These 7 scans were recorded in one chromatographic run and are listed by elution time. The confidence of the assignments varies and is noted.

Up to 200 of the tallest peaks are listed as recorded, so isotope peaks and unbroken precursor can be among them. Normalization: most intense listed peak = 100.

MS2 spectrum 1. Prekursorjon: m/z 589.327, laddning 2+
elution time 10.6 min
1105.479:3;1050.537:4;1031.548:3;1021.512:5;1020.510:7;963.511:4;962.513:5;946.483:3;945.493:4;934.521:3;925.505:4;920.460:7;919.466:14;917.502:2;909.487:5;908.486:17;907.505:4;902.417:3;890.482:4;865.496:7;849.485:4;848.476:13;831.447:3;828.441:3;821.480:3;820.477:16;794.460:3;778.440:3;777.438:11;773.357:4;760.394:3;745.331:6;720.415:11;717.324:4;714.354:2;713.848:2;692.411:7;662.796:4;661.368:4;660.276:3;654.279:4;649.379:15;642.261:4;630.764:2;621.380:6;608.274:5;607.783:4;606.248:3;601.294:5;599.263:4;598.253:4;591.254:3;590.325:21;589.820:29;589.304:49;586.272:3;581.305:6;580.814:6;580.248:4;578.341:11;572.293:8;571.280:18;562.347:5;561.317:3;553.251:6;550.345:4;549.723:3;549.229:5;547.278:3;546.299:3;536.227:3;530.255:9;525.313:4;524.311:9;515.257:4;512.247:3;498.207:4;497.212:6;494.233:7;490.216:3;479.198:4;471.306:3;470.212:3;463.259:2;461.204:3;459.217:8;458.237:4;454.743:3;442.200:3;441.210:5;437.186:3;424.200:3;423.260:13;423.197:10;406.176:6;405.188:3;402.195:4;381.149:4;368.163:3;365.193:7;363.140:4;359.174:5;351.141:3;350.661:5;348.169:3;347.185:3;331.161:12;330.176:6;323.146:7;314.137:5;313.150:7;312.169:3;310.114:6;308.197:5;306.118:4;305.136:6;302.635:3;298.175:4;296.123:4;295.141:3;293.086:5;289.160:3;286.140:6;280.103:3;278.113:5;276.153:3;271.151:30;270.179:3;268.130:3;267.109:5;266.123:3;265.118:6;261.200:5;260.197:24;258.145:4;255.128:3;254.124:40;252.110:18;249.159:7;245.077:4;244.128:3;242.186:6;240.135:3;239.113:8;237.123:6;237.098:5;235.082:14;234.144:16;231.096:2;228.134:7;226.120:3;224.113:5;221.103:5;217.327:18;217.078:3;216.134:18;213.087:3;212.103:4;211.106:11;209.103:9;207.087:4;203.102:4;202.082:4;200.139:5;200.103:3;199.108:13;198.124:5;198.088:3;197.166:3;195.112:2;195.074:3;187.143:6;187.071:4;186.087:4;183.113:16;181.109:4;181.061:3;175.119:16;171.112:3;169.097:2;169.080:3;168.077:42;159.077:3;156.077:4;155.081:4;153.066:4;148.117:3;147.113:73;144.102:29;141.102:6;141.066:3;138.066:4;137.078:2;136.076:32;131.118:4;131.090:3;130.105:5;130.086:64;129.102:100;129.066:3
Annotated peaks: y1 +K (147.113), y2 +S[Dehydrated] (216.134), y3 +N (330.176), y5 +GA (458.237), y10 (907.505), b2 +NR (271.151), b5 +PPL (578.341), b6 +A (649.379), b7 +A (720.415), b8 +G (777.438), b9 +A (848.476), b10 +N (962.513), y1-H2O (129.102), y1-NH3 (130.086), y2-H2O (198.124), y2-NH3 (199.108), y3-H2O (312.169), y3-NH3 (313.150), y5-NH3 (441.210), y6-NH3 (512.247), y10-NH3 (890.482), b2-NH3 (254.124), b5-NH3 (561.317), b9-NH3 (831.447), b10-NH3 (945.493), a5 (550.345), a6 (621.380), a9 (820.477), a10 (934.521), prec-NH3^2 (580.814), AAG internal (200.103), PPL internal (308.197), y1-H2O iso1 (130.105), y1-NH3 iso1 (131.090), y1 iso1 (148.117), b2-NH3 iso1 (255.128), b8 iso1 (778.440), a9 iso1 (821.480), b9 iso1 (849.485), b10 iso1 (963.511)
Top candidate: NRPPLAAGANS[Dehydrated]K (very likely)
Residues the ladder does not order: N1-R2, P3-L5

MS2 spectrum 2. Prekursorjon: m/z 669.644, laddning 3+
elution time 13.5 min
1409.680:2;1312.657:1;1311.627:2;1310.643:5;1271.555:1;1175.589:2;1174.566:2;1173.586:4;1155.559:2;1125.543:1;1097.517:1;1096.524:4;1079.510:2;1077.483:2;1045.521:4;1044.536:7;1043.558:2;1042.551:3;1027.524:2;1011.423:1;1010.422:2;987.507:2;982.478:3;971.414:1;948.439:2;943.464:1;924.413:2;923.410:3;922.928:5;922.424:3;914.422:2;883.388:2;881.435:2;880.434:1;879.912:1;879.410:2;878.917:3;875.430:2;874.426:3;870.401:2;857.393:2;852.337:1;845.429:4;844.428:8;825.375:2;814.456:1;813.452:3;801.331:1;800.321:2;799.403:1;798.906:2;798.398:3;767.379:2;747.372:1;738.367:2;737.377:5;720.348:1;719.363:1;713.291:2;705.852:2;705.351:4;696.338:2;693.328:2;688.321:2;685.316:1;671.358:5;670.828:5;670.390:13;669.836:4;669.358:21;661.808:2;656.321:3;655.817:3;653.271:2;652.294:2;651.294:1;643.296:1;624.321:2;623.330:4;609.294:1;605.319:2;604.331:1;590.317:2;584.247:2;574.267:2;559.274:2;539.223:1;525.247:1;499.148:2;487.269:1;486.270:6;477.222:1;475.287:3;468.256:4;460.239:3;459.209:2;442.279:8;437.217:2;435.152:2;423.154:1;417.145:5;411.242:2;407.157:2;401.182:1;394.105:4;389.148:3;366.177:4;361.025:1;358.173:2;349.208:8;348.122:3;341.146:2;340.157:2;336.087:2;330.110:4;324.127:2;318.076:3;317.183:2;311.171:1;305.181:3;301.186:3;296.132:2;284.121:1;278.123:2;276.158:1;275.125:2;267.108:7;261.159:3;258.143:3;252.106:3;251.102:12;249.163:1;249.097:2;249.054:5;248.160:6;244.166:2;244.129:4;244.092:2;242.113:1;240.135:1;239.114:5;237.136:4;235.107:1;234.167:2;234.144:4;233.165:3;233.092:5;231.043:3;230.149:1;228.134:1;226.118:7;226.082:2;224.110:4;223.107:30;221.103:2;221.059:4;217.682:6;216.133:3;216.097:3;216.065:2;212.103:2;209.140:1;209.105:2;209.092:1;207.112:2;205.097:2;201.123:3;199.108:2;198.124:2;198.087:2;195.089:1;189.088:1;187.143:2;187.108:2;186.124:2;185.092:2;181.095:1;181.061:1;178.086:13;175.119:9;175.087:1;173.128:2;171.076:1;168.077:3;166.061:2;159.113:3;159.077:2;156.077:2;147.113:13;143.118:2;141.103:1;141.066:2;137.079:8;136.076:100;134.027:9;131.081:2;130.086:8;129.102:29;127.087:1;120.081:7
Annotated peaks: y1 +K (147.113), y2 +T (248.160), y3 +T (349.208), y4 +H (486.270), y5 +H (623.330), y6 +N (737.377), y7 +H (874.426), y8 +L (987.507), y9 +G (1044.536), y10 +E (1173.586), y11 +H (1310.643), y11^2 (655.817), y12 +V (1409.680), y12^2 (705.351), y14^2 +SV (798.398), y15^2 +C[+58.0055] (878.917), y16^2 +S (922.424), b2 +YS (251.102), b4 +C[+58.0055]S (499.148), y1-H2O (129.102), y1-NH3 (130.086), y2-H2O (230.149), y4-H2O (468.256), y5-H2O (605.319), y6-H2O (719.363), y6-NH3 (720.348), y7-NH3 (857.393), y9-NH3 (1027.524), y10-H2O (1155.559), y12-H2O^2 (696.338), y15-NH3^2 (870.401), b2-H2O (233.092), b3-H2O (394.105), a2 (223.107), SV-CO internal (159.113), SV internal (187.108), VH-CO internal (209.140), SC[+58.0055]-CO internal (221.059), HT-H2O internal (221.103), SC[+58.0055]-H2O internal (231.043), VH internal (237.136), HT internal (239.114), SC[+58.0055] internal (249.054), HE-H2O internal (249.097), HE internal (267.108), HH internal (275.125), SC[+58.0055]S-H2O internal (318.076), C[+58.0055]SV-H2O internal (330.110), SC[+58.0055]S internal (336.087), C[+58.0055]SV internal (348.122), VHE internal (366.177), SC[+58.0055]SV internal (435.152), HEGL internal (437.217), HHTT internal (477.222), imm Y (136.076), imm Y iso1 (137.079), a2 iso1 (224.110), y2 iso1 (249.163), b2 iso1 (252.106), y4 iso1 (487.269), y11^2 iso1 (656.321), y12^2 iso1 (705.852), y14^2 iso1 (798.906), y14^2 iso2 (799.403), y7 iso1 (875.430), y16^2 iso1 (922.928)
Top candidate: YSC[+58.0055]SVVHEGLHNHHTTK (very likely)

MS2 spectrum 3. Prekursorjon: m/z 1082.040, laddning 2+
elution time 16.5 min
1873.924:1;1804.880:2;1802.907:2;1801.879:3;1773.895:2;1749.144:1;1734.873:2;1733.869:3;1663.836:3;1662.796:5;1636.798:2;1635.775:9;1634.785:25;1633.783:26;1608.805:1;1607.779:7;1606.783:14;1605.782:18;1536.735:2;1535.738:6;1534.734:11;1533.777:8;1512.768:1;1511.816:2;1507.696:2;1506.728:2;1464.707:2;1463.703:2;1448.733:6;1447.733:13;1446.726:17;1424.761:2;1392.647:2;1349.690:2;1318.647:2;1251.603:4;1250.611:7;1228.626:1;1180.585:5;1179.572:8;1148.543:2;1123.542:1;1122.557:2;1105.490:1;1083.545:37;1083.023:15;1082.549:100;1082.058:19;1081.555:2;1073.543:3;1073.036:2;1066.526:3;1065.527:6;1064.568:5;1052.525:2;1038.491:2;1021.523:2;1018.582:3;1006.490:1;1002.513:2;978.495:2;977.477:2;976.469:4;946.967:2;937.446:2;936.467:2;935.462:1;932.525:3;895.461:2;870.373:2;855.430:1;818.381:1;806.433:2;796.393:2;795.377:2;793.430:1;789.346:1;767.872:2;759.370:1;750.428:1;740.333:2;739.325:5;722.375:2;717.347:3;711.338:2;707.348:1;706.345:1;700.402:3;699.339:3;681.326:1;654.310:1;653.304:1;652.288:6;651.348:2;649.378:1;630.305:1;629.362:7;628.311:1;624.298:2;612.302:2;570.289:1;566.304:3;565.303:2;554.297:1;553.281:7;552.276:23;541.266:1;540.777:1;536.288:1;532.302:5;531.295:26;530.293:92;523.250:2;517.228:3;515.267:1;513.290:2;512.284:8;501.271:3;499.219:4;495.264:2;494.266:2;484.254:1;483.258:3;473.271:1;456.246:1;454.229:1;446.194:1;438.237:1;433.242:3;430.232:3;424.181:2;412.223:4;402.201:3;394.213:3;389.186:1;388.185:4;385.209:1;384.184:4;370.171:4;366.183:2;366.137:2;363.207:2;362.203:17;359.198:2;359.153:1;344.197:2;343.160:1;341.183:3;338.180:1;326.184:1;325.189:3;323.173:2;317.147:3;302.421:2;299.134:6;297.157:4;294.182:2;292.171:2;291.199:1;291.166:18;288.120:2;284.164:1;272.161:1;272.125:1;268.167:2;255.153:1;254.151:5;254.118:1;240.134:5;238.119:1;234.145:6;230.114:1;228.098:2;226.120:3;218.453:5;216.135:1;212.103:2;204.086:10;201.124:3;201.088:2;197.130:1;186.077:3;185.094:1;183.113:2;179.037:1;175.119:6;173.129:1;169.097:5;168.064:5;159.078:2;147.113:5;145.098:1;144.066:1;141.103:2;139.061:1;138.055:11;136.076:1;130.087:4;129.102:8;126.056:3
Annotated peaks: no assignments
Top candidate: no peptide assigned

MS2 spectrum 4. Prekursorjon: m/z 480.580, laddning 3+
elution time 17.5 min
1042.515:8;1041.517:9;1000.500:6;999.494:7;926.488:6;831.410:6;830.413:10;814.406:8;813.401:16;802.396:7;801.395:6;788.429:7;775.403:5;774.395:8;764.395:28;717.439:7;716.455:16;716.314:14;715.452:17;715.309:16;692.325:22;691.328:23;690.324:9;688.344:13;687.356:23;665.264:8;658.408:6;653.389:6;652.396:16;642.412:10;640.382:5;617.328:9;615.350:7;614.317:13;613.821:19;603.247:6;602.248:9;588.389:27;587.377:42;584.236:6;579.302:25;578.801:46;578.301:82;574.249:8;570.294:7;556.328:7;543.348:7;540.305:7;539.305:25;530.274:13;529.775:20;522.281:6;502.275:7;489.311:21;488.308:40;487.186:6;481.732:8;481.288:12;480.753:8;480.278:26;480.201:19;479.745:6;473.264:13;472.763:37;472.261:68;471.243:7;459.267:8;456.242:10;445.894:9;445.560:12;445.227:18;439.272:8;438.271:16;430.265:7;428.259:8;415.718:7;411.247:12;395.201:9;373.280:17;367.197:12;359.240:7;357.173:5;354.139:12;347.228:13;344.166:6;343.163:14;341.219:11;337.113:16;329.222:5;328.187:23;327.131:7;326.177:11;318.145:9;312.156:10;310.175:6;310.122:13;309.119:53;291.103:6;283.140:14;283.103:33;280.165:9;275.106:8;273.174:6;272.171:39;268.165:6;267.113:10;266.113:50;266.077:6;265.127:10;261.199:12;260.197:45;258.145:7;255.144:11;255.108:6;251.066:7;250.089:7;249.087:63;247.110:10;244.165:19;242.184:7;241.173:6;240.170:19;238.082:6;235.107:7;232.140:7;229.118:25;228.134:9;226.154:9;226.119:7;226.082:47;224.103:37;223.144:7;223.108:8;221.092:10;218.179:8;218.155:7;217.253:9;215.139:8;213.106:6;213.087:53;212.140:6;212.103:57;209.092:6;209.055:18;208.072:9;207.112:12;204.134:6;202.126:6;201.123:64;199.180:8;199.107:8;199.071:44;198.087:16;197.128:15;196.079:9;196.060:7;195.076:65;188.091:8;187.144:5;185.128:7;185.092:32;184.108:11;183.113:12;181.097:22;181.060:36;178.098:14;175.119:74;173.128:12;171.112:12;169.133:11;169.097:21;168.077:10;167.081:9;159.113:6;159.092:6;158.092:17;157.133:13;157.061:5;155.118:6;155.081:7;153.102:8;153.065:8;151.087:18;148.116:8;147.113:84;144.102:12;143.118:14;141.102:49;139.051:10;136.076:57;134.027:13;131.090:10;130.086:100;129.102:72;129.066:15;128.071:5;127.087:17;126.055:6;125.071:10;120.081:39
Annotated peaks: y1 +R (175.119), y2 +P (272.171), y4 +QR (556.328), y6^2 +C[+58.0055]I (415.718), y7^2 +L (472.261), y8^2 +D (529.775), y9^2 +P (578.301), y10^2 +A (613.821), b2 +NP (212.103), b3 +A (283.140), y1-NH3 (158.092), y3-NH3 (411.247), y4-NH3 (539.305), y6-NH3 (813.401), y7-NH3 (926.488), y8-NH3 (1041.517), b2-NH3 (195.076), b3-H2O (265.127), b3-NH3 (266.113), a2 (184.108), a3 (255.144), PDLC[+58.0055] internal (487.186), b2-NH3 iso1 (196.079), b2 iso1 (213.106), b3-NH3 iso1 (267.113), y2 iso1 (273.174), y7^2 iso1 (472.763), y7^2 iso2 (473.264), y8^2 iso1 (530.274), y4-NH3 iso1 (540.305), y9^2 iso1 (578.801), y9^2 iso2 (579.302), y10^2 iso1 (614.317), y6-NH3 iso1 (814.406), y8-NH3 iso1 (1042.515)
Top candidate: NPAPDLC[+58.0055]IQRPR with an M+2 precursor (likely)

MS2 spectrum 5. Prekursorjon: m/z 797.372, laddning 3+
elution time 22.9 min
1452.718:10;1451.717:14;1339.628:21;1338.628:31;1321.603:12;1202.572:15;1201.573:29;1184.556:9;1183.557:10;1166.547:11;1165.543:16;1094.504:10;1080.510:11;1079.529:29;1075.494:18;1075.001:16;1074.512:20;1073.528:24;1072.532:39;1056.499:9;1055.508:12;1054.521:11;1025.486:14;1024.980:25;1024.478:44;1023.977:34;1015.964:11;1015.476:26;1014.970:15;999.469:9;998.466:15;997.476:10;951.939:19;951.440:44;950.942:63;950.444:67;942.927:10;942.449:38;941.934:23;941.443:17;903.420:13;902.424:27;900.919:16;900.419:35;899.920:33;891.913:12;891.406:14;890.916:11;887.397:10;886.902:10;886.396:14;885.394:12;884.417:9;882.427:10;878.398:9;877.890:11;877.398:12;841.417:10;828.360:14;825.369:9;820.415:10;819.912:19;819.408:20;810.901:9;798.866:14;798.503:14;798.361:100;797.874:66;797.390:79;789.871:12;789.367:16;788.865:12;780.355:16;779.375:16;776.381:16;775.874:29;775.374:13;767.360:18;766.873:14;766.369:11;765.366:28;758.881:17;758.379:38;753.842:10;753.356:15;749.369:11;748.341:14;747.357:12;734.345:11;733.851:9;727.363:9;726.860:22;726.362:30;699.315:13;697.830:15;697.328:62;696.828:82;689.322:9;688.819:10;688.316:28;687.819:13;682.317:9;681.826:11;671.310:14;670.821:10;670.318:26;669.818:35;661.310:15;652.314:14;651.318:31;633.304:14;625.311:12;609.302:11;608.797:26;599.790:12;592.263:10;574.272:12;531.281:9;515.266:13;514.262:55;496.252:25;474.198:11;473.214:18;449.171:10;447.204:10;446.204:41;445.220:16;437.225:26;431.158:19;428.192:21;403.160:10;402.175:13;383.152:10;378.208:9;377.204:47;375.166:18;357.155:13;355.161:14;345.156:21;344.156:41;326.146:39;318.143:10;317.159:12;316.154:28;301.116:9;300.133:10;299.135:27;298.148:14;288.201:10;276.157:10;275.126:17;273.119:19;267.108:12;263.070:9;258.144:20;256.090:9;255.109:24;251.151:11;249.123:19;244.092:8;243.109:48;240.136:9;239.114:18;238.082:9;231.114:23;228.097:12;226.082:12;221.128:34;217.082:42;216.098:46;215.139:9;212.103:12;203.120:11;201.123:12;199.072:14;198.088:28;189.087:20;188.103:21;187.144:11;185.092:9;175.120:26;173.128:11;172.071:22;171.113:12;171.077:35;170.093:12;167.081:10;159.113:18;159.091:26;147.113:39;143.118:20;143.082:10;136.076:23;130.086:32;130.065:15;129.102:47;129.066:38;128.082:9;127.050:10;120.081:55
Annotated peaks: y1 +K (147.113), y2 +E (276.157), y3 +T (377.204), y4 +H (514.262), y5 +H (651.318), y6 +N (765.366), y7 +H (902.424), y9 +GL (1072.532), y10 +E (1201.573), y11 +H (1338.628), y11^2 (669.818), y12 +L (1451.717), y12^2 (726.362), y14^2 +SV (819.408), y15^2 +C[+58.0055] (899.920), y16^2 +T (950.444), y17^2 +F (1023.977), b2 +AG (129.066), b3 +N (243.109), b4 +T (344.156), y1-H2O (129.102), y1-NH3 (130.086), y2-H2O (258.144), y4-H2O (496.252), y4-NH3^2 (249.123), y6-H2O (747.357), y6-NH3 (748.341), y7-H2O (884.417), y7-NH3 (885.394), y9-H2O (1054.521), y9-NH3 (1055.508), y10-H2O (1183.557), y11-NH3 (1321.603), y11-NH3^2 (661.310), y14-NH3^2 (810.901), y15-H2O^2 (890.916), y15-NH3^2 (891.406), y16-H2O^2 (941.443), y16-NH3^2 (941.934), y17-H2O^2 (1014.970), b3-NH3 (226.082), b4-H2O (326.146), b5-H2O (473.214), b5-NH3 (474.198), GL-CO internal (143.118), GL internal (171.113), GN internal (172.071), NT-CO internal (188.103), NT-H2O internal (198.088), NT internal (216.098), HT internal (239.114), LH internal (251.151), GNT-H2O internal (255.109), TC[+58.0055] internal (263.070), HE internal (267.108), GNT internal (273.119), HH internal (275.126), TC[+58.0055]SV internal (449.171), imm F (120.081), b4 iso1 (345.156), y3 iso1 (378.208), y4 iso1 (515.266), y11^2 iso1 (670.318), y11^2 iso2 (670.821), y12^2 iso1 (726.860), y12^2 iso2 (727.363), y6 iso1 (766.369), y14^2 iso1 (819.912), y14^2 iso2 (820.415), y15-NH3^2 iso1 (891.913), y15^2 iso1 (900.419), y15^2 iso2 (900.919), y7 iso1 (903.420), y16^2 iso1 (950.942), y16^2 iso2 (951.440), y16^2 iso3 (951.939), y17-H2O^2 iso1 (1015.476), y17^2 iso1 (1024.478), y17^2 iso2 (1024.980), y17^2 iso3 (1025.486), y9 iso1 (1073.528), y10-H2O iso1 (1184.556), y10 iso1 (1202.572), y11 iso1 (1339.628), y12 iso1 (1452.718)
Top candidate: AGNTFTC[+58.0055]SVLHEGLHNHHTEK (very likely)

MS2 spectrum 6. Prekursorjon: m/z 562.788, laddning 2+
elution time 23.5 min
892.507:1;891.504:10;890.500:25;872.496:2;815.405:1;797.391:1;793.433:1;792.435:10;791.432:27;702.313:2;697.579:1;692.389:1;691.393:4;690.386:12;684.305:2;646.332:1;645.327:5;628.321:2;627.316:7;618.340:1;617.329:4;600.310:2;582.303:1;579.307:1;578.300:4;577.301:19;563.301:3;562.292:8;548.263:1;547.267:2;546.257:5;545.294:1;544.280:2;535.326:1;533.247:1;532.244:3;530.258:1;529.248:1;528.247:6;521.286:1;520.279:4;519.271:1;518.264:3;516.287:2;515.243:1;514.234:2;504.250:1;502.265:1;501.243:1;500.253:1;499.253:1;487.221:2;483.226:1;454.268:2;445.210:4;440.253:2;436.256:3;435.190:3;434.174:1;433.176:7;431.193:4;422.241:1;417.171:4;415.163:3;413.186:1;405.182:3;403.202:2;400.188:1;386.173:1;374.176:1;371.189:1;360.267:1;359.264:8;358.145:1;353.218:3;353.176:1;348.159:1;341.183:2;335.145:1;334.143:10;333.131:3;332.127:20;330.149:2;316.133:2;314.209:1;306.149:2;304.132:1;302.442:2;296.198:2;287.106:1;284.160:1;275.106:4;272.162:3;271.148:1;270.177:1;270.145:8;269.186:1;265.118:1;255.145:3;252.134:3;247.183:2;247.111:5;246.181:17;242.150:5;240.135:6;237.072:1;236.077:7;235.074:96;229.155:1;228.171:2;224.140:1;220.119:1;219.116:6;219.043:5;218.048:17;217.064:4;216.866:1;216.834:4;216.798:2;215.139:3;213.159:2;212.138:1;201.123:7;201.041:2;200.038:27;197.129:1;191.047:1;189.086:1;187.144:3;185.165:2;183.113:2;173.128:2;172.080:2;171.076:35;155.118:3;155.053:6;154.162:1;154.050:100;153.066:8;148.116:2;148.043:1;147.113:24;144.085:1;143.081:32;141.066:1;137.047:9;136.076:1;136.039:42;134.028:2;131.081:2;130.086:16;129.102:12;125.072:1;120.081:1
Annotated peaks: y1 +K (147.113), y2 +V (246.181), y3 +L (359.264), y4 +C[+58.0055] (520.279), y5 +G (577.301), y6 +L (690.386), y7 +T (791.432), y8 +V (890.500), b2 +SM[+15.9949] (235.074), b3 +V (334.143), b4 +T (435.190), y1-H2O (129.102), y1-NH3 (130.086), y2-H2O (228.171), y2-NH3 (229.155), y4-H2O (502.265), y8-H2O (872.496), b2-CH4SO (171.076), b2-H2O (217.064), b3-CH4SO (270.145), b3-H2O (316.133), b5-H2O (530.258), b7-CH4SO (702.313), a3 (306.149), TLG internal (272.162), VTL-H2O internal (296.198), VTL internal (314.209), M[+15.9949]VT-H2O internal (330.149), LGC[+58.0055] internal (332.127), M[+15.9949]VT internal (348.159), C[+58.0055]LV internal (374.176), GC[+58.0055]LV internal (431.193), TLGC[+58.0055] internal (433.176), LGC[+58.0055]L internal (445.210), y1 iso1 (148.116), b2-CH4SO iso1 (172.080), b2 iso1 (236.077), y2 iso1 (247.183), b3-CH4SO iso1 (271.148), LGC[+58.0055] internal iso1 (333.131), b3 iso1 (335.145), y3 iso1 (360.267), y4 iso1 (521.286), y5 iso1 (578.300), y5 iso2 (579.307), y6 iso1 (691.393), y7 iso1 (792.435), y7 iso2 (793.433), y8 iso1 (891.504), y8 iso2 (892.507)
Top candidate: SM[+15.9949]VTLGC[+58.0055]LVK (very likely)

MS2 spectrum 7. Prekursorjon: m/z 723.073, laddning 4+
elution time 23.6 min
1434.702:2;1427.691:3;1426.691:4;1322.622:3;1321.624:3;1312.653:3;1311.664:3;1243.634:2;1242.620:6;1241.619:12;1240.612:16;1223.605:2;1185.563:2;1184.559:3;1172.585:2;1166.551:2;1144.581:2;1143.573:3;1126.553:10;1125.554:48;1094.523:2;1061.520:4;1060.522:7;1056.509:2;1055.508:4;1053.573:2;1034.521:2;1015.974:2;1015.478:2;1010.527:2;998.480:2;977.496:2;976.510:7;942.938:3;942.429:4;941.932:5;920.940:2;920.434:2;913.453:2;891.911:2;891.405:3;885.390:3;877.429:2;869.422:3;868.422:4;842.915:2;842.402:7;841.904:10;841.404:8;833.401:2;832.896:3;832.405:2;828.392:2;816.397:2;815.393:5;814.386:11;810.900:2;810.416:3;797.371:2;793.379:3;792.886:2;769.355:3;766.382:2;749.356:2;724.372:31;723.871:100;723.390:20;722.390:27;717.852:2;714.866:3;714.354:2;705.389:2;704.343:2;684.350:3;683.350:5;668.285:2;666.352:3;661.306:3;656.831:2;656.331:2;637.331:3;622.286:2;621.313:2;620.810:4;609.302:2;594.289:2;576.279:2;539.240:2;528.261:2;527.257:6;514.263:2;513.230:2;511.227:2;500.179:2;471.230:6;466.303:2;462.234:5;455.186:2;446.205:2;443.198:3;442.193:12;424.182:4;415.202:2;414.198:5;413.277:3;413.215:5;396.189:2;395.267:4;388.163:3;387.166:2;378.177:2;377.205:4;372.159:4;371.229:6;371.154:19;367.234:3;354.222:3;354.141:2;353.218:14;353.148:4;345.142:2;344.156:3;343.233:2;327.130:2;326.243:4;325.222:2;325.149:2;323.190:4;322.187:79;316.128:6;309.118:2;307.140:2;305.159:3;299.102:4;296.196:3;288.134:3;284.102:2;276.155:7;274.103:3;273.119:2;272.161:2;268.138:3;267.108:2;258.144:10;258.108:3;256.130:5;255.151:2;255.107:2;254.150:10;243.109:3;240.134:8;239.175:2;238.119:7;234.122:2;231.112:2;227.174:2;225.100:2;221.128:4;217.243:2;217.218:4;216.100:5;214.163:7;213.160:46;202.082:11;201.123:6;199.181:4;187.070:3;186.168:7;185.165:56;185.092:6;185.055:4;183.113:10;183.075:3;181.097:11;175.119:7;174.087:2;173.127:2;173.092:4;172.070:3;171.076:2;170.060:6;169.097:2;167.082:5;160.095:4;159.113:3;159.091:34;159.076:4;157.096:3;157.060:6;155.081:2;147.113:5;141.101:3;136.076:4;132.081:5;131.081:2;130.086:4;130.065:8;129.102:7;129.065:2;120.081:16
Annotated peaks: y1 +K (147.113), y2 +E (276.155), y3 +T (377.205), y4 +H (514.263), y7 +HN[-17.0265]H (885.390), y8 +L (998.480), y9 +G (1055.508), y10 +E (1184.559), y11 +H (1321.624), y11^2 (661.306), y12 +L (1434.702), y12^2 (717.852), y14^2 +SV (810.900), y15^2 +C[+58.0055] (891.405), y16^2 +T (941.932), y17^2 +F (1015.478), b2 +SN (202.082), b3 +W (388.163), y1-H2O (129.102), y1-NH3 (130.086), y2-H2O (258.144), y10-H2O (1166.551), b2-NH3 (185.055), b4-NH3 (500.179), a2 (174.087), imm F (120.081), imm W (159.091), imm W iso1 (160.095), y15^2 iso1 (891.911), y16^2 iso1 (942.429), y16^2 iso2 (942.938), y17^2 iso1 (1015.974), y9 iso1 (1056.509), y10 iso1 (1185.563), y11 iso1 (1322.622)
Top candidate: SNWEAGNTFTC[+58.0055]SVLHEGLHN[-17.0265]HHTEK (long shot)

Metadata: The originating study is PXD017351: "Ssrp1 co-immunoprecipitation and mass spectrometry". The sample was obtained from Mus musculus. Recorded for this sample: strain: E14 embryonic stem cells; material: cells; treatment: bait: 3HA-Ssrp1; extract: anti-HA immunoprecipitation. Cleaved with trypsin. The instrument in this experiment was Q Exactive; ions were fragmented by HCD.